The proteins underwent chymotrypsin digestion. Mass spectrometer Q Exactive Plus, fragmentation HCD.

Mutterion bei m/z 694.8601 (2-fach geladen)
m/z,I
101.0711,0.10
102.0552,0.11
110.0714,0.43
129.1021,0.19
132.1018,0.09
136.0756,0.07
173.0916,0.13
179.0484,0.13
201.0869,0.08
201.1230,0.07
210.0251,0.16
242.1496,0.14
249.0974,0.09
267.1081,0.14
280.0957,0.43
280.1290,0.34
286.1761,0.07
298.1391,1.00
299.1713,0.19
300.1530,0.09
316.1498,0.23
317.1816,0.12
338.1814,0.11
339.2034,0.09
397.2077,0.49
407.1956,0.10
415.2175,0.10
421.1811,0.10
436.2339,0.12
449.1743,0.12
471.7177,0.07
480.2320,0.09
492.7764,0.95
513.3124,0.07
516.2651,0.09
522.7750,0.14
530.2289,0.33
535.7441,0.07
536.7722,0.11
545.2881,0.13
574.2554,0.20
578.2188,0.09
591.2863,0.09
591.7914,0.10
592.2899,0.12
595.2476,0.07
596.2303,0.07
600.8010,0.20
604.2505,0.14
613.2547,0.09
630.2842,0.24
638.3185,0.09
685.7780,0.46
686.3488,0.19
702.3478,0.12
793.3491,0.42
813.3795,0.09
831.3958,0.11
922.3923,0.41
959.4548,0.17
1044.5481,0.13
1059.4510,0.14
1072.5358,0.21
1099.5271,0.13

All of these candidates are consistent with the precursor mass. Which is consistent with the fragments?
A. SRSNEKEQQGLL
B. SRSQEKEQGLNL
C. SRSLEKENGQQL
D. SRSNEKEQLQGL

D

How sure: almost certain
Fragment annotation: 101.07 imm(Q) | 102.06 imm(E) | 132.10 y_1 | 299.17 y_3-H2O | 300.15 y_3-NH3 | 317.18 y_3 | 407.20 b_7-H2O++ | 471.72 b_8-NH3++ | 480.23 b_8++ | 536.77 b_9++ | 574.26 b_5 | 591.79 b_10-H2O++ | 592.29 b_10-NH3++ | 600.80 b_10++ | 686.35 precursor-NH3++ | 702.35 b_6 | 813.38 b_7-H2O | 831.40 b_7 | 959.45 b_8 | 1044.55 a_9 | 1072.54 b_9
Likely interfering peptide: EAEHEYYERY, 2+, precursor 694.79. Ions: 201.09 b_2 | 338.18 y_2 | 596.23 b_5 | 630.28 y_4 | 793.35 y_5 | 922.39 y_6 | 1059.45 y_7